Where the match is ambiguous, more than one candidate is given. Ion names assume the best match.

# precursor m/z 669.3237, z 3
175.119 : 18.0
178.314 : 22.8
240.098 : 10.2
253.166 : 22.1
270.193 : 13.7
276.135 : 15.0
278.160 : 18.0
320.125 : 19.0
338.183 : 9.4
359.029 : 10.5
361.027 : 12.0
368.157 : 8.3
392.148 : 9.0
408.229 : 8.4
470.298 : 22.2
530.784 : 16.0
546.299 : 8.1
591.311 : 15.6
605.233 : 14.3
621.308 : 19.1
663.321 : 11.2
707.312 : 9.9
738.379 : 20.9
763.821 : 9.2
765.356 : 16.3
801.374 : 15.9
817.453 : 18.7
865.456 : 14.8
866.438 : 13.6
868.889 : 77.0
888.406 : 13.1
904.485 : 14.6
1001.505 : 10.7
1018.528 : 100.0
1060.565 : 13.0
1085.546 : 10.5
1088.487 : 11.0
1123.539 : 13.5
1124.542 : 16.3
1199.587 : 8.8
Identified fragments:
868.89 → y(15)++
253.17 → b(2)-NH3+
621.31 → b(11)++
175.12 → y(1)+
765.36 → y(6)+
270.19 → b(2)+
663.32 → p-H2O+++
763.82 → y(13)++
Ranked matches:
* LRPIGASC[+57.0215]RDDSEC[+57.0215]ITR (good, 90%)
Calculated mass: 2004.9469 Da; Mass error: +1.2 ppm; Bonds covered: 4 of 16; Protein match: Liver-expressed antimicrobial peptide 2 (LEAP2, Q969E1); Protein positions: 47-63; Species: Homo sapiens; Observed mass: 2004.949 Da; Residues whose order the peaks leave open: L1-R2, P3-I4, G5-D11, S12-T16

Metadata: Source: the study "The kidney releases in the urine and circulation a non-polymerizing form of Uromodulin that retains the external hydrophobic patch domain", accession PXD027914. Source organism: Homo sapiens. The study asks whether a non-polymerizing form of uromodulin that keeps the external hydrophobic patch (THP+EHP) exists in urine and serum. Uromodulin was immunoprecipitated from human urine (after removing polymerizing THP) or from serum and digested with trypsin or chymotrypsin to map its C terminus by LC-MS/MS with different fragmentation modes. Cleavage enzyme: trypsin. Fragmentation was carried out by HCD.